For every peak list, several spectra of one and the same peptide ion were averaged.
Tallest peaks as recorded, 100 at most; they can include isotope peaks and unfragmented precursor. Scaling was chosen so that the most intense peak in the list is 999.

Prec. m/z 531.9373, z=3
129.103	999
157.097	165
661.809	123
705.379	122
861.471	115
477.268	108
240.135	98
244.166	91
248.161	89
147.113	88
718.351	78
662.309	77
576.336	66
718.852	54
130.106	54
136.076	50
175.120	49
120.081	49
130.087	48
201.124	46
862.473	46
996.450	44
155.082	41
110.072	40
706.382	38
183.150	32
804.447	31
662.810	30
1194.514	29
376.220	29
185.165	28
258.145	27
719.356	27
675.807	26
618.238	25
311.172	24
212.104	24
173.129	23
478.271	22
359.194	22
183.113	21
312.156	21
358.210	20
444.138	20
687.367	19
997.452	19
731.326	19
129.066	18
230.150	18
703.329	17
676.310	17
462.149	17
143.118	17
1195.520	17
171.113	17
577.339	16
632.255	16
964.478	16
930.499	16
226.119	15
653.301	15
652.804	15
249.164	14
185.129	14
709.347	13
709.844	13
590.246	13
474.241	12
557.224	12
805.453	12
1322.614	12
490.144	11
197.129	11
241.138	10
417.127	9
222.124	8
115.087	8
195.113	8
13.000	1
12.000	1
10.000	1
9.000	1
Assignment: GVICEKCGVEVTQTK, very high, 99%
Modifications: none
Elemental formula: C66H116N18O23S2
Source protein: DNA-directed RNA polymerase subunit beta' (rpoC, P0A8T7)
Order taken from the database: G1-V2, I3-K6
Labelled peaks:
129.103  a2+
130.087  y1-NH3+
130.106  a2+ isotope
147.113  y1+
157.097  b2+
173.129  int VT-CO
183.113  int VT-H2O
201.124  int VT
230.150  y2-H2O+
240.135  int EK-H2O
241.138  int EK-H2O isotope
248.161  y2+
249.164  y2+ isotope
258.145  int EK
358.210  y3-H2O+
359.194  y3-NH3+
376.220  y3+
474.241  int ICEK
477.268  y4+
478.271  y4+ isotope
576.336  y5+
577.339  y5+ isotope
687.367  y6-H2O+
705.379  y6+
706.382  y6+ isotope
804.447  y7+
805.453  y7+ isotope
861.471  y8+
862.473  y8+ isotope
964.478  y9+

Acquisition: The sample derives from Escherichia coli. Fragmented by HCD.